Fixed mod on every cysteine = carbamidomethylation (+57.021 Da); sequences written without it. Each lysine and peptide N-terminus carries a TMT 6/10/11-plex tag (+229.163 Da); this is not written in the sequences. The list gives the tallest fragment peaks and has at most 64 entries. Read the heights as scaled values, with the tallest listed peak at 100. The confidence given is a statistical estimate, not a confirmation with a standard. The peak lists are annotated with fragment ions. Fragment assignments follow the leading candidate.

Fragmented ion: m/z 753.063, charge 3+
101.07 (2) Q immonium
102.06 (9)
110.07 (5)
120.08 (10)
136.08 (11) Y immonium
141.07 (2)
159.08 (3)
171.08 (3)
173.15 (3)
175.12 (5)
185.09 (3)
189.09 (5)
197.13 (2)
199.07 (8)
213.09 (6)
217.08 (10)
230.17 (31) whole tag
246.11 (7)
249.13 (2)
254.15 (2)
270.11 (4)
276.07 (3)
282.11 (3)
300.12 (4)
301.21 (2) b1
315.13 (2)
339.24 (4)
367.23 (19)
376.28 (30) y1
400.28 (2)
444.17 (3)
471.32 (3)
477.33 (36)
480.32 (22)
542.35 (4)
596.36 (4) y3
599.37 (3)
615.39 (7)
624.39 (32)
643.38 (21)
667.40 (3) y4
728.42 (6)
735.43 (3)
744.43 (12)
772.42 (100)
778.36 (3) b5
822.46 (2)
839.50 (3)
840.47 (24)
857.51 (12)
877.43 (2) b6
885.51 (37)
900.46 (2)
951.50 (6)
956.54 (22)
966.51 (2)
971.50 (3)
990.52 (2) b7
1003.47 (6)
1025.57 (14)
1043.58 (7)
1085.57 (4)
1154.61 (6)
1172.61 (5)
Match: AQSM(+15.99)DVLSSQANIAGYK (very likely, 90%)
PTMs: oxidation on M4 | Elemental formula: C91[13C]8H163N23[15N]2O32S | Calculated monoisotopic mass: 2256.1826 Da | Intensity explained: 15% | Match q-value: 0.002 | Order taken from the database: Q2-D5, S8-I13, G15-Y16

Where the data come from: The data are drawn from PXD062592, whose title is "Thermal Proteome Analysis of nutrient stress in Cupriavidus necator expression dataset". Sample species: Cupriavidus necator H16. The sample: strain: H16; material: cells. Digestion of the proteins employed trypsin. Measured on Q Exactive. Peaks come from MaxQuant's processed lists, in which most multiply charged fragments are given as 1+.